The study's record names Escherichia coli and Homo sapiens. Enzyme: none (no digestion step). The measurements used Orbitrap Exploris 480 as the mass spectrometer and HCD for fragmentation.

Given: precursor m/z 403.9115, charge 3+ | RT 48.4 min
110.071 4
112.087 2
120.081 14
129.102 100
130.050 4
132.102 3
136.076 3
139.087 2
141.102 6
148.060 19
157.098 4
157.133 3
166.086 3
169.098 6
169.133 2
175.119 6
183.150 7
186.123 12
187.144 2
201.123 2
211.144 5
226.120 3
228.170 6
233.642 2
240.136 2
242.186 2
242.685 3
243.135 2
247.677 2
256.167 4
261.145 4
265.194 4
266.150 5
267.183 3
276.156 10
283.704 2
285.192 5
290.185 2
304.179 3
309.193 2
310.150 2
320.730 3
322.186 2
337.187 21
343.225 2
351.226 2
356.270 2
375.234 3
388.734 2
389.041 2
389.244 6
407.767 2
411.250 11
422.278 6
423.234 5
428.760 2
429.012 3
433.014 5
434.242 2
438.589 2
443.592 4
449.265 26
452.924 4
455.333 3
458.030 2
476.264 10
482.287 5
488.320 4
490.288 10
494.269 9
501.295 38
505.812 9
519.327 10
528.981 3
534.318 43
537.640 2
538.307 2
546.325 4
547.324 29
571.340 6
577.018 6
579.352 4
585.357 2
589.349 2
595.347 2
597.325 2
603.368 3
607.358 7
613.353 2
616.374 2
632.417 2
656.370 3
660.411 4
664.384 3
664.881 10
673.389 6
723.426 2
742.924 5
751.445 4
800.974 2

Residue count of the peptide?
The peptide is 11 residues long.

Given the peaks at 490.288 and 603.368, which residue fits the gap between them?
The interval measures 113.080 and matches leucine or isoleucine (L/I), residue mass 113.084.

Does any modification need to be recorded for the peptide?
None.

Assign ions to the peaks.
y1 +E = 148.060; y2 +K = 276.156; y3 +L = 389.244; y4 +T = 490.288; y5 +L = 603.368; b3 +AIH = 322.186; b4 +T = 423.234; b5 +A = 494.269; b6 +I = 607.358; b6++ = 304.179; b8++ +LT = 411.250; y1-H2O = 130.050; y5-H2O = 585.357; b5-H2O = 476.264; b6-H2O = 589.349; a2 = 157.133; imm H = 110.071

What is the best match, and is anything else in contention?
1. AIHTAILTLKE (99%)

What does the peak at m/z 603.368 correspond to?
Assignment for m/z 603.368: y5, i.e. the last 5 residues (LTLKE), charge 1+.

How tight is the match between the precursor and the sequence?
theoretical_mz=403.9116; error=-0.2 ppm.